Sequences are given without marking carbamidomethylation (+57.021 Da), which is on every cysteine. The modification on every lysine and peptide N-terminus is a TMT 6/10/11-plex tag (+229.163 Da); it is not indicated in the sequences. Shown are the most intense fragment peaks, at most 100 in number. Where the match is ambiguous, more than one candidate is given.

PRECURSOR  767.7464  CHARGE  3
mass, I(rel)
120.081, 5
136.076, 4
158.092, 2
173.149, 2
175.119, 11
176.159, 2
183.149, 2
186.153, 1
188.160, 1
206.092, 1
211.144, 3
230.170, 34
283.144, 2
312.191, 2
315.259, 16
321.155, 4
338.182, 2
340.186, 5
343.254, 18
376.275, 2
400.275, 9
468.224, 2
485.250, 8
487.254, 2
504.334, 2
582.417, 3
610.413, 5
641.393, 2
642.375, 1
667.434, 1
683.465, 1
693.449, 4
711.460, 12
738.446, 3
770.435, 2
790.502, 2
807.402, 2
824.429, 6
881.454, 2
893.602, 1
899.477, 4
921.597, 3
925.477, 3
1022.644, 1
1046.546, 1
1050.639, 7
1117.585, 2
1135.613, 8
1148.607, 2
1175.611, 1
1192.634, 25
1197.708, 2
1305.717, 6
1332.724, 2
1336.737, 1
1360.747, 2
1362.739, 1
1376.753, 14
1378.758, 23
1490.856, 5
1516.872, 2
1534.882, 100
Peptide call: GNQLQEFAAMLMPHQK (90%)
PTMs: only the fixed ones; Calculated mass: 2300.2175 Da; Precursor error: -0.1 ppm; Intensity explained: 14%; From protein: COP9 signalosome complex subunit 4 (COPS4, Q9BT78); Location: 275-290; Precursor neutral mass: 2300.217 Da
Assigned peaks: cleaved tag = 230.170 | Imm-F = 120.081 | b6 = 899.477 | y4 = 738.446 | y2 = 504.334 | y1 = 376.275 | y3 = 641.393 | b5 = 770.435 | b8 = 1117.585 | b4 = 642.375 | b7 = 1046.546

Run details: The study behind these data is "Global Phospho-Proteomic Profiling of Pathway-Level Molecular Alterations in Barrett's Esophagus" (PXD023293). Species: Homo sapiens. Sample details: material: esophageal biopsy; multiplexed: Barrett's esophagus, paired adjacent normal and non-Barrett's control biopsies. For digestion, trypsin was used. The data come from Q Exactive HF-X. Fragment peaks have been charge-reduced to 1+ wherever their charge could be determined.